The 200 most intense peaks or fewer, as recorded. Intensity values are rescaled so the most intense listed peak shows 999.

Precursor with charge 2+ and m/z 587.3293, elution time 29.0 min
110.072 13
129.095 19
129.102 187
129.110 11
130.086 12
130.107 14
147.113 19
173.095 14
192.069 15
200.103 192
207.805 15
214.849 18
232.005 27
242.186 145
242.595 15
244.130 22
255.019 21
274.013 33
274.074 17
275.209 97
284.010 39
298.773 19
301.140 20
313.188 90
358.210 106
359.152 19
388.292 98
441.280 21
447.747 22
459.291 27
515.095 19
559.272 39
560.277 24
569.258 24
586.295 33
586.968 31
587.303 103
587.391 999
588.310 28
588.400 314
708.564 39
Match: KPDSEASALKK, 0.60
Identified fragments:
129.102 y1-H2O
388.292 y3
275.209 y2
313.188 a3
147.113 y1
130.107 y1-H2O 13C
130.086 y1-NH3

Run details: Organism(s): Homo sapiens. The technique used to fragment the peptides was HCD.